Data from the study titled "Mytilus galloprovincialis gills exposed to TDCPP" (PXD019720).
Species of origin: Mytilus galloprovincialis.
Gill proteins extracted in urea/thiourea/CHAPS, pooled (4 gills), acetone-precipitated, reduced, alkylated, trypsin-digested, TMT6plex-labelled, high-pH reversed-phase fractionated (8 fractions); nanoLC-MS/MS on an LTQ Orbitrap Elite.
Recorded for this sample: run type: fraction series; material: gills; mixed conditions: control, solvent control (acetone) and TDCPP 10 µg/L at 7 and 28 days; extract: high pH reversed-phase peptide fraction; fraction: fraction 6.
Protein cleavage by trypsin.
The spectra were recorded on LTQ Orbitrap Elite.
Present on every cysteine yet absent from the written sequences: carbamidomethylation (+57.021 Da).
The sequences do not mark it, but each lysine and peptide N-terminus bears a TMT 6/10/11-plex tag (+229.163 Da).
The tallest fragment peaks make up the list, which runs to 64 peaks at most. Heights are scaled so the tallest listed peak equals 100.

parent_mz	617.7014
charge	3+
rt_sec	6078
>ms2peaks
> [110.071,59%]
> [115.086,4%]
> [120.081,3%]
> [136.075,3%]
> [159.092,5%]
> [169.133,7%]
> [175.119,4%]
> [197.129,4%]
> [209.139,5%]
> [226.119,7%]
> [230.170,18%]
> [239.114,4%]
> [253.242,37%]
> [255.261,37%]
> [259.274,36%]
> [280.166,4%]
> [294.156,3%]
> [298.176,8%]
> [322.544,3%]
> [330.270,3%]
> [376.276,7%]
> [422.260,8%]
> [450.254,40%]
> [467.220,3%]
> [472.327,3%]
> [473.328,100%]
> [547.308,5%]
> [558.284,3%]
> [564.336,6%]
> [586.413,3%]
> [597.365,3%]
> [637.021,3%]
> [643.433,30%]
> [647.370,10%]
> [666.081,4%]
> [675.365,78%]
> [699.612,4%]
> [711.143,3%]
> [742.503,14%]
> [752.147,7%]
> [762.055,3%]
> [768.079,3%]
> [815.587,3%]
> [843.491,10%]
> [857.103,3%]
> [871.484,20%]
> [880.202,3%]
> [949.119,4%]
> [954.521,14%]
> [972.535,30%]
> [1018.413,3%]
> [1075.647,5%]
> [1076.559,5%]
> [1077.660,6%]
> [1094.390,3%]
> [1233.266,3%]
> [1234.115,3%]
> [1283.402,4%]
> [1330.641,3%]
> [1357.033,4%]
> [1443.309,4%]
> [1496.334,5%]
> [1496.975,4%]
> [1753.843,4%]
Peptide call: GYPQPVTHVGIPK
Confidence: 99%
Next best: none
Modifications: only the fixed ones
Molecular formula: C81[13C]8H141N19[15N]2O21
Calculated monoisotopic mass: 1850.0820 Da
Mass error: +0.2 ppm
Intensity explained: 66%
Cleavages seen: 10 of 12
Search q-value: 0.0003
Observed mass: 1850.082 Da
Residues whose order the peaks leave open: G1-Y2, P5-V6
Assigned peaks:
ion	m/z
Imm-H	110.071
Imm-Y	136.075
int(PV-28)	169.133
int(PV)	197.129
int(PQ)	226.119
whole tag	230.170
int(TH)	239.114
int(PVT-18)	280.166
int(HVG)	294.156
int(PVT)	298.176
y1	376.276
a2	422.260
b2	450.254
y2	473.328
b3	547.308
y3	586.413
y4	643.433
a4	647.370
b4	675.365
y5	742.503
a6	843.491
b6	871.484
b7-18	954.521
b7	972.535